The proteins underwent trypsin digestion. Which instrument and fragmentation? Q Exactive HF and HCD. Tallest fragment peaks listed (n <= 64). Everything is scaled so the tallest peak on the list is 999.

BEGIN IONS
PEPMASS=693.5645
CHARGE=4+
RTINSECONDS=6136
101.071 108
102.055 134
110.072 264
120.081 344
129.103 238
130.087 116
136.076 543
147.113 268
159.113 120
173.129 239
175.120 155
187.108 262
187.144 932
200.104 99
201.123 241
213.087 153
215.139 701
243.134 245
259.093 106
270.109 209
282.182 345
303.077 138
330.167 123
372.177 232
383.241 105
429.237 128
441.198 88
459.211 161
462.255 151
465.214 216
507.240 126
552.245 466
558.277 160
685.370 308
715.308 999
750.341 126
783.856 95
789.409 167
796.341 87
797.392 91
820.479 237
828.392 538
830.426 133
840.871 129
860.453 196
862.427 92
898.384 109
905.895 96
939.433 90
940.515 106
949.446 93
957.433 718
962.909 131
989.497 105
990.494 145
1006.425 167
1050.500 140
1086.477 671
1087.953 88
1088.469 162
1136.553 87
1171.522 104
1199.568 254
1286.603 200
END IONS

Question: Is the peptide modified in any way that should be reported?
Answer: The answer is no.

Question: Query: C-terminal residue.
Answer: Lysine [K].

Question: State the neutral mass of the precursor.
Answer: 2770.229 Da, calculated as (m/z − 1.00728) × 4.

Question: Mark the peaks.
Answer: a2 = 187.14, b2 = 215.14, imm Y = 136.08, y1 = 147.11, imm H = 110.07, y1-18 = 129.10, int(GPD) = 270.11, y17^2+ = 1006.43, y9 = 1050.50, imm E = 102.06, y16^2+ = 962.91, y14^2+ = 840.87, y1-17 = 130.09, y3 = 383.24, y13^2+ = 783.86, y8 = 949.45, y7 = 862.43, y18^2+ = 1087.95, y20^3+ = 796.34

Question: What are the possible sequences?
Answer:
1) TLLGPDYSDENDYTHTSYNAMHVK, very strong
Probable second peptide in the scan: VSLEEIYSGC[+57.0215]TK, charge 2, m/z 693.34; its peaks: b2 = 187.11, b4 = 429.24, y4 = 465.21, y5 = 552.25, b5 = 558.28, y6 = 715.31, y7 = 828.39, y8 = 957.43, y9 = 1086.48, y10 = 1199.57